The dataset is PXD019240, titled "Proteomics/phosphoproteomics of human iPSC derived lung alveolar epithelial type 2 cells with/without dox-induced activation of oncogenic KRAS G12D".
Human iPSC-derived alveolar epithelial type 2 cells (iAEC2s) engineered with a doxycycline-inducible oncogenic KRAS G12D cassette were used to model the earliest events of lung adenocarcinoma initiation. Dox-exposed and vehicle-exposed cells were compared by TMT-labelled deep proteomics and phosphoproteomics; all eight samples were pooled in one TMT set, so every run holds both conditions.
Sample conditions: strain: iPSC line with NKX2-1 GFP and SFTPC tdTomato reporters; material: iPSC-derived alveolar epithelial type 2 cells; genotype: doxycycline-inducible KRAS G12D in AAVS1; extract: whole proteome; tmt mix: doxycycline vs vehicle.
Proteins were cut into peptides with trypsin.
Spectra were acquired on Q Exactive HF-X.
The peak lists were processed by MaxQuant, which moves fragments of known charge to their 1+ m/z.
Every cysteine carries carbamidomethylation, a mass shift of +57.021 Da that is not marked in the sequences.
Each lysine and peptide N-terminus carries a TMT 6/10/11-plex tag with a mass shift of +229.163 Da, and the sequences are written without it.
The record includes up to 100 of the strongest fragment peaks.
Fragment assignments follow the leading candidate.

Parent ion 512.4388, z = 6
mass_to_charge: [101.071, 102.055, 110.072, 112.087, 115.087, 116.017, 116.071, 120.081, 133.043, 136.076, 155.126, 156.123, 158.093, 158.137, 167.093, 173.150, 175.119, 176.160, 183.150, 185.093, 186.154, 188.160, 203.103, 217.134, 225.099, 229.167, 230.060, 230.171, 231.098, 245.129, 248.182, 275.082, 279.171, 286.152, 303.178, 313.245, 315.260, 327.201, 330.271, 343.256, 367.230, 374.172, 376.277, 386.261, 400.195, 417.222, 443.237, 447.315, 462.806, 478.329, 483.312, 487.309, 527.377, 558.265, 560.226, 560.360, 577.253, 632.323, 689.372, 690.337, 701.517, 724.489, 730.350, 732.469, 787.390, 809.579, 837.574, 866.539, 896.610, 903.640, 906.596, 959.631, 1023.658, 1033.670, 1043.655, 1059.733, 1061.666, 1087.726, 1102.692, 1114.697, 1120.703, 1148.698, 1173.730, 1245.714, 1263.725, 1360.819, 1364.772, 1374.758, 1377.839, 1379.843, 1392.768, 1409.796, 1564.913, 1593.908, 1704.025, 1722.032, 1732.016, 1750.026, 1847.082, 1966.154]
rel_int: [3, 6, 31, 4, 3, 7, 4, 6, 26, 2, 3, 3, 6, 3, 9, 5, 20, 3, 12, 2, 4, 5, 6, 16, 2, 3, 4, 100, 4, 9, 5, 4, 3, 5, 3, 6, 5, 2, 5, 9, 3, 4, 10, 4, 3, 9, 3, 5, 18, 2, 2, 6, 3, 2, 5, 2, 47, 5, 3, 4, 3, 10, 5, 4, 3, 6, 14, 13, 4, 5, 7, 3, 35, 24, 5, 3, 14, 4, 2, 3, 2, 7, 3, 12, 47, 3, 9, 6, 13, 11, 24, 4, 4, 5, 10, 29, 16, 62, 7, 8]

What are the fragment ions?
175.12  y1
303.18  y2
417.22  y3
577.25  y4
690.34  y5
787.39  y6
367.23  b1
724.49  b2
837.57  b3
462.81  b4++
1061.67  b5
1148.70  b6
1263.73  b7
1392.77  b8
1750.03  b9
1847.08  b10
158.09  y1-NH3
286.15  y2-NH3
400.20  y3-NH3
560.23  y4-NH3
906.60  b4-H2O
1043.66  b5-H2O
1245.71  b7-H2O
1374.76  b8-H2O
1732.02  b9-H2O
809.58  a3
1033.67  a5
1120.70  a6
1364.77  a8
1722.03  a9
217.13  internal PF-CO
225.10  internal SH
245.13  internal PF
275.08  internal CN
374.17  internal PFE
487.31  internal EK
689.37  internal SDEK
101.07  immonium Q
102.06  immonium E
110.07  immonium H
112.09  immonium R-NH3
120.08  immonium F
133.04  immonium C(cam)
230.17  intact tag

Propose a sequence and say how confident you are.
1) HKLSHSDEKPFECPICNQR (0.99)